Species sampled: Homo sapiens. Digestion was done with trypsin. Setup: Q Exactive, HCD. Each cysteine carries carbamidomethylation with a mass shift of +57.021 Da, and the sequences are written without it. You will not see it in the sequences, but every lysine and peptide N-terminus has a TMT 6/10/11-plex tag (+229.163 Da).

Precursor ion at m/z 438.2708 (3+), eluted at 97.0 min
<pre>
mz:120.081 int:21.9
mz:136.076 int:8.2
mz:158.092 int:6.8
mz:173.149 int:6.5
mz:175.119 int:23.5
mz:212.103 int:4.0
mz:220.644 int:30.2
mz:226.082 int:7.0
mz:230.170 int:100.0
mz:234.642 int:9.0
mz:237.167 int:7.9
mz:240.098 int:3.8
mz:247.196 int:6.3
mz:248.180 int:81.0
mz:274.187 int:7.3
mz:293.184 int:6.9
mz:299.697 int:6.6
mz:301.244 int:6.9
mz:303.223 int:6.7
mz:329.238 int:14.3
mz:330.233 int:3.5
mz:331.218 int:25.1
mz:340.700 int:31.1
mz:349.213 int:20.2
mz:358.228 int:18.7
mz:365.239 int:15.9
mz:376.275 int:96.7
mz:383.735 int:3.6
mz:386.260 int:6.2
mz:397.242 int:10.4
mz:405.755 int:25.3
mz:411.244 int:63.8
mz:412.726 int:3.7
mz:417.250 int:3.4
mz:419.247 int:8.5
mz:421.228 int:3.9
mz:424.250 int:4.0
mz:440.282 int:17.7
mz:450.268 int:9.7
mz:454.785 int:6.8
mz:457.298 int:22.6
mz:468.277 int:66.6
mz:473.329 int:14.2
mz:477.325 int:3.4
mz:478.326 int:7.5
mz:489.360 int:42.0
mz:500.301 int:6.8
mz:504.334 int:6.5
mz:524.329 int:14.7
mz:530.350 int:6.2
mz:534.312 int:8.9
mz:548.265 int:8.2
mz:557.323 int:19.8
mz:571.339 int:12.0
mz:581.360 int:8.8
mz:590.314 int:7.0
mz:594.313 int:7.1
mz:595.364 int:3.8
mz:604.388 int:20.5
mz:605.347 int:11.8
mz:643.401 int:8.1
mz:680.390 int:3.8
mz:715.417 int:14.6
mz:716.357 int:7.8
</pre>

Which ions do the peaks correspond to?
  230.170 whole tag
  376.275 y1
  468.277 b2
  489.360 y2
  331.218 b1
  604.388 y3
  440.282 a2
  715.417 y4-NH3
  450.268 b2-H2O
  234.642 b2²⁺
  581.360 b3
  303.223 a1
  412.726 b5²⁺

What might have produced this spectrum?
THLQDLK
Conf.: 0.99
Alternatives: nothing close

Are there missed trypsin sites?
None were missed.

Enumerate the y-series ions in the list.
y1, y2 and y3.